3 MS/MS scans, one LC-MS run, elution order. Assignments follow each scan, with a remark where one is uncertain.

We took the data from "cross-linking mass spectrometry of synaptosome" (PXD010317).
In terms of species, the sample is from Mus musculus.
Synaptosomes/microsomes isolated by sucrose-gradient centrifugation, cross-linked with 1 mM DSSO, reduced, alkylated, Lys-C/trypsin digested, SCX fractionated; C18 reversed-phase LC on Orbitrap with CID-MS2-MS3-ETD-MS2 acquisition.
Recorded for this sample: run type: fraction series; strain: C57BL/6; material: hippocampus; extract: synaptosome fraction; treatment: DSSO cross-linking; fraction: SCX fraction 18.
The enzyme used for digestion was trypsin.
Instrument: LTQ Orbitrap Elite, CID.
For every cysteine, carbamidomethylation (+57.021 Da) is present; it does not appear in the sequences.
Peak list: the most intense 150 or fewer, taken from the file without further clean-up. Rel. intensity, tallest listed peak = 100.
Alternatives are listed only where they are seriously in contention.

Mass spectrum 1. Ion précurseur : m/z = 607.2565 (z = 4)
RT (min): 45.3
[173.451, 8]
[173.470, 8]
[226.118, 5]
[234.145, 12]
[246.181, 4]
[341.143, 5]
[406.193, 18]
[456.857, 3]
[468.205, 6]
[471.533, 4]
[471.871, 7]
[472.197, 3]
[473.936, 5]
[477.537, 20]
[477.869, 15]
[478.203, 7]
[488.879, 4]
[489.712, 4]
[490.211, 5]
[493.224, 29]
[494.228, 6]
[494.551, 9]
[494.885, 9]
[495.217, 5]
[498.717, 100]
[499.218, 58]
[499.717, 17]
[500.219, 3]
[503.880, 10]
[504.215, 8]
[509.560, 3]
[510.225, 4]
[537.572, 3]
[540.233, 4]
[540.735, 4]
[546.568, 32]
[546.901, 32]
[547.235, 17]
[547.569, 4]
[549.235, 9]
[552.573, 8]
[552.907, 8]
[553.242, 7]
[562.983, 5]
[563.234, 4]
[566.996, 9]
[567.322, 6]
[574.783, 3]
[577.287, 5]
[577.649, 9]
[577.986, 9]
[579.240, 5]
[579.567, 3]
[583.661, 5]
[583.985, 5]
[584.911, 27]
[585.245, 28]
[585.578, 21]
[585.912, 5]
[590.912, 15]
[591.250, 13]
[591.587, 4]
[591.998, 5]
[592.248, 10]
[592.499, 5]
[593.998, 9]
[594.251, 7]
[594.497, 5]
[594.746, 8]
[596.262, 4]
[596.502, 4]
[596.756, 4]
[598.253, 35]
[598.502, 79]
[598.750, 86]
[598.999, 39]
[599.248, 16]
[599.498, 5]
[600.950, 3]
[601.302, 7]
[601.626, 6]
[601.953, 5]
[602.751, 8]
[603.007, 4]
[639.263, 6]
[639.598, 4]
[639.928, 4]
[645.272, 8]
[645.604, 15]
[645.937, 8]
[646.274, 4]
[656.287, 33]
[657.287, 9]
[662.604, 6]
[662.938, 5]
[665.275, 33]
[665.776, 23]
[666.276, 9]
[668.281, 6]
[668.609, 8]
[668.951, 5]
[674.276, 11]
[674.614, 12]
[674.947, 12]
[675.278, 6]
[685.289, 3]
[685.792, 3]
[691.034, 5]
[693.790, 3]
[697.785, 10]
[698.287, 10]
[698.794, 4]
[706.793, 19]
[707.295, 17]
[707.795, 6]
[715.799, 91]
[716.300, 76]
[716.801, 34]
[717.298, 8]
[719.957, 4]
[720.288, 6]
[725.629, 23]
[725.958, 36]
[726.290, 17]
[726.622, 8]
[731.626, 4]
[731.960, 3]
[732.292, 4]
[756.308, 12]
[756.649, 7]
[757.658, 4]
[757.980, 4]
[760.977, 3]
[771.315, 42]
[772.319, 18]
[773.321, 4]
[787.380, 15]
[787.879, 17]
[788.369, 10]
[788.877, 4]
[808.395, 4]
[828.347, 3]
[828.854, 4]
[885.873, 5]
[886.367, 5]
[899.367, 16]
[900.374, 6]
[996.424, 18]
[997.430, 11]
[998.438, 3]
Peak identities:
- 226.118: int(PQ)
- 234.145: y2
- 341.143: int(PQD)
- 406.193: y4
- 477.537: b14^3
- 477.869: b14^3 isotope
- 478.203: b14^3 2nd isotope
- 489.712: y9-18^2
- 490.211: y9-17^2
- 493.224: y5
- 494.228: y5 isotope
- 498.717: y9^2
- 499.218: y9^2 isotope
- 499.717: y9^2 2nd isotope
- 500.219: y9^2 3rd isotope
- 540.233: y10-18^2
- 540.735: y10-18^2 isotope
- 549.235: y10^2
- 552.573: b16^3
- 552.907: b16^3 isotope
- 553.242: b16^3 2nd isotope
- 590.912: b17^3
- 591.250: b17^3 isotope
- 591.587: b17^3 2nd isotope
- 602.751: parent-18^4
- 603.007: parent-17^4
- 639.263: y6-17
- 645.272: b18^3
- 645.604: b18^3 isotope
- 645.937: b18^3 2nd isotope
- 646.274: b18^3 3rd isotope
- 656.287: y6
- 657.287: y6 isotope
- 665.275: b13^2
- 665.776: b13^2 isotope
- 666.276: b13^2 2nd isotope
- 674.276: b19^3
- 674.614: b19^3 isotope
- 674.947: b19^3 2nd isotope
- 675.278: b19^3 3rd isotope
- 706.793: b14-18^2
- 707.295: b14-18^2 isotope
- 707.795: b14-18^2 2nd isotope
- 715.799: b14^2
- 716.300: b14^2 isotope
- 716.801: b14^2 2nd isotope
- 717.298: b14^2 3rd isotope
- 731.626: b21^3
- 731.960: b21^3 isotope
- 732.292: b21^3 2nd isotope
- 771.315: y7
- 772.319: y7 isotope
- 773.321: y7 2nd isotope
- 828.347: b16^2
- 828.854: b16^2 isotope
- 885.873: b17^2
- 899.367: y8
- 900.374: y8 isotope
- 996.424: y9
- 997.430: y9 isotope
- 998.438: y9 2nd isotope
Ranking:
  HSGFSTSDHSTANTPQDYSGN[+0.9840]SK	moderate

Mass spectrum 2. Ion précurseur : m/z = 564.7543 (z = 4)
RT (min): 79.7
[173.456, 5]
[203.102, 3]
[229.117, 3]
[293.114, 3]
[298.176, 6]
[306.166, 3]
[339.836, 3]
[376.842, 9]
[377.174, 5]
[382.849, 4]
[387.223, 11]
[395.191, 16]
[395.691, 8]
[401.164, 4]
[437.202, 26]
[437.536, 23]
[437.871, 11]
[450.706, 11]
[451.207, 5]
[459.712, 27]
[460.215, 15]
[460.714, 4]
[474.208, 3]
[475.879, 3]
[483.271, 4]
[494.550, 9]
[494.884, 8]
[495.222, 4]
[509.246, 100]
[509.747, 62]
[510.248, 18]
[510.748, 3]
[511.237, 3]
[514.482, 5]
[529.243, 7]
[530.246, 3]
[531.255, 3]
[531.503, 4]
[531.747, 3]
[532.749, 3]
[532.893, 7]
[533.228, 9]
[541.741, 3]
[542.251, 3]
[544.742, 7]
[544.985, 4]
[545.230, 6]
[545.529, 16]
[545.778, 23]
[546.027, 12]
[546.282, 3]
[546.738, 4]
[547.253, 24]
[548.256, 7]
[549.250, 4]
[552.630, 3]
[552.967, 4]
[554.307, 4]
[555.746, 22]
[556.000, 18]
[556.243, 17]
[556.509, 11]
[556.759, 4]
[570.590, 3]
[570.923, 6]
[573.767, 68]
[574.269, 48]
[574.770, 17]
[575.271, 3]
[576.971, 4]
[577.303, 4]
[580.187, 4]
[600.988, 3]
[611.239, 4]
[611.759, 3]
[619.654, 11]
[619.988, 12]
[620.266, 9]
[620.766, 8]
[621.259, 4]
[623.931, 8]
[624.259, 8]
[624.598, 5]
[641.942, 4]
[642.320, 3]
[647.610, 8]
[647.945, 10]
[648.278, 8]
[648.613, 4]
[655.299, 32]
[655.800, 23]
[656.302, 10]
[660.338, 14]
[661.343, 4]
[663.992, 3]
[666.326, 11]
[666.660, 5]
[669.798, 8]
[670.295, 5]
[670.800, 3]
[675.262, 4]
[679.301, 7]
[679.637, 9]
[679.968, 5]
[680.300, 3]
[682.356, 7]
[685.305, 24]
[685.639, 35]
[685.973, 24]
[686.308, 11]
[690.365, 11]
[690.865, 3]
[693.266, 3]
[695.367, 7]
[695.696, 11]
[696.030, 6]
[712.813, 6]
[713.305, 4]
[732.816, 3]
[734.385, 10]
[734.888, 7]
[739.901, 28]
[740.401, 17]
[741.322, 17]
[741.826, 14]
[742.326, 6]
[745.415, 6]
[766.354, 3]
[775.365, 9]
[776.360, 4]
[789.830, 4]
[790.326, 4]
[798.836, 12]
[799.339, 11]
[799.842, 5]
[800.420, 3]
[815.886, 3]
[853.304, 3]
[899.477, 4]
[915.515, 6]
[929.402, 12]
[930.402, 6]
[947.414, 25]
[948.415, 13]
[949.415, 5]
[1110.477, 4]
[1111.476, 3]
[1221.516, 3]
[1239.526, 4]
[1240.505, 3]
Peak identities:
- 203.102: b2
- 229.117: int(LN[+0.9840])
- 293.114: int(YE)
- 298.176: b3-18
- 339.836: y9^3
- 382.849: y10^3
- 387.223: b4
- 395.191: y7^2
- 395.691: y7^2 isotope
- 401.164: int(LN[+0.9840]GD)
- 437.202: y11^3
- 437.536: y11^3 isotope
- 437.871: y11^3 2nd isotope
- 450.706: y8-18^2
- 451.207: y8-18^2 isotope
- 459.712: y8^2
- 460.215: y8^2 isotope
- 460.714: y8^2 2nd isotope
- 494.550: y13^3
- 494.884: y13^3 isotope
- 495.222: y13^3 2nd isotope
- 509.246: y9^2
- 509.747: y9^2 isotope
- 510.248: y9^2 2nd isotope
- 510.748: y9^2 3rd isotope
- 529.243: b5-18
- 530.246: b5-18 isotope
- 532.893: y14^3
- 533.228: y14^3 isotope
- 547.253: b5
- 548.256: b5 isotope
- 570.590: y15^3
- 570.923: y15^3 isotope
- 573.767: y10^2
- 574.269: y10^2 isotope
- 574.770: y10^2 2nd isotope
- 575.271: y10^2 3rd isotope
- 623.931: y16^3
- 647.610: y17^3
- 647.945: y17^3 isotope
- 648.278: y17^3 2nd isotope
- 648.613: y17^3 3rd isotope
- 655.299: y11^2
- 655.800: y11^2 isotope
- 656.302: y11^2 2nd isotope
- 660.338: b6
- 661.343: b6 isotope
- 685.305: y18^3
- 685.639: y18^3 isotope
- 685.973: y18^3 2nd isotope
- 686.308: y18^3 3rd isotope
- 712.813: y12^2
- 732.816: y13-17^2
- 741.322: y13^2
- 741.826: y13^2 isotope
- 742.326: y13^2 2nd isotope
- 775.365: b7
- 789.830: y14-18^2
- 790.326: y14-18^2 isotope
- 798.836: y14^2
- 799.339: y14^2 isotope
- 799.842: y14^2 2nd isotope
- 929.402: b9-18
- 930.402: b9-18 isotope
- 947.414: b9
- 948.415: b9 isotope
- 949.415: b9 2nd isotope
- 1110.477: b10
- 1111.476: b10 isotope
- 1221.516: b11-18
- 1239.526: b11
Ranking:
  TTLACLN[+0.9840]GDYEVEPGHGHER	very strong
Intensity explained: 65%
Protein: Adenylate cyclase type 1 (Adcy1, O88444)

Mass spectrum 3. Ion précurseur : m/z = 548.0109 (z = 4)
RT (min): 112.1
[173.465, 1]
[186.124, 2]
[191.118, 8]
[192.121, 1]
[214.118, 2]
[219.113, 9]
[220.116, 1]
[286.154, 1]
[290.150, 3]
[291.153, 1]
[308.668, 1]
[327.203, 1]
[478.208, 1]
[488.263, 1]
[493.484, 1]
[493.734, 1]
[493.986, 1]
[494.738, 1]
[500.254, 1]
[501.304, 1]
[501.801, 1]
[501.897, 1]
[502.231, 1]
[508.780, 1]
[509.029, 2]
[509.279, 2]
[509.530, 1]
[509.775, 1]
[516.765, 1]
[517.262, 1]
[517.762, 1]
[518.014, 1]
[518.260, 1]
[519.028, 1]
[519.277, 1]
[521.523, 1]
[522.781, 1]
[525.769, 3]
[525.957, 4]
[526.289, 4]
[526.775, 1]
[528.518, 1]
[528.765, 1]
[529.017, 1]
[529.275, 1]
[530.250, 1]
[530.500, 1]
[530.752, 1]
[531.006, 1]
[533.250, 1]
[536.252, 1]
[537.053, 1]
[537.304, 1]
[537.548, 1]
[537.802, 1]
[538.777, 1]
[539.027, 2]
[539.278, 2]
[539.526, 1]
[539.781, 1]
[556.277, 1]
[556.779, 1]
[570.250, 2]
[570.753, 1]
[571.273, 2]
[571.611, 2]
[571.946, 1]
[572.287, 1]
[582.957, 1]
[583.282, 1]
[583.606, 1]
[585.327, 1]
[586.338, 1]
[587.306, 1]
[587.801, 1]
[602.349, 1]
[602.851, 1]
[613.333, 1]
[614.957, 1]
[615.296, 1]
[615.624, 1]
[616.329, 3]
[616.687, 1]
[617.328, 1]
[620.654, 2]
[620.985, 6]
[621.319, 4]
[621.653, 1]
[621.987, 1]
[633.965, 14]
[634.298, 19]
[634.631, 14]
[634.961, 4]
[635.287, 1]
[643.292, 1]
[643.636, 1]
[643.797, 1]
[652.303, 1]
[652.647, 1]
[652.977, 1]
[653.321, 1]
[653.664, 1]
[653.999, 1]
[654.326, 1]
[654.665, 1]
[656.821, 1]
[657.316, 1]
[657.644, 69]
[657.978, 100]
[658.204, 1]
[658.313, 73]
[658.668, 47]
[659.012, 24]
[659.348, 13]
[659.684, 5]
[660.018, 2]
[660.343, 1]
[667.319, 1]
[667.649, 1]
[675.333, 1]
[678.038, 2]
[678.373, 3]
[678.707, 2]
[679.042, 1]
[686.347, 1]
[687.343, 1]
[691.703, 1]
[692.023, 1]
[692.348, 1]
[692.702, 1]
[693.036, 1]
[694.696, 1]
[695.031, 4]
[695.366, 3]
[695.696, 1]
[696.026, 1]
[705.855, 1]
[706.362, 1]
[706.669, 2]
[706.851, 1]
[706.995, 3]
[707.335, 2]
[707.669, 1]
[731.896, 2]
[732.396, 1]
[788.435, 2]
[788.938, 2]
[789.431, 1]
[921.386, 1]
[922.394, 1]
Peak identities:
- 186.124: y3^2
- 191.118: a2
- 192.121: a2 isotope
- 219.113: b2
- 220.116: b2 isotope
- 290.150: b3
- 291.153: b3 isotope
- 478.208: b5
- 493.484: y17^4
- 493.734: y17^4 isotope
- 493.986: y17^4 2nd isotope
- 501.897: b13^3
- 502.231: b13^3 isotope
- 516.765: y9-18^2
- 525.769: y9^2
- 530.250: y18^4
- 530.500: y18^4 isotope
- 530.752: y18^4 2nd isotope
- 531.006: y18^4 3rd isotope
- 570.250: b10^2
- 570.753: b10^2 isotope
- 571.273: y14^3
- 571.611: y14^3 isotope
- 571.946: y14^3 2nd isotope
- 583.282: y10^2
- 614.957: y15^3
- 615.296: y15^3 isotope
- 615.624: y15^3 2nd isotope
- 633.965: y16^3
- 634.298: y16^3 isotope
- 634.631: y16^3 2nd isotope
- 634.961: y16^3 3rd isotope
- 656.821: y11^2
- 657.644: y17^3
- 657.978: y17^3 isotope
- 658.313: y17^3 2nd isotope
- 686.347: y6
- 706.669: y18^3
Ranking:
  AFAGMYHVFDQHVDEAVPR	moderate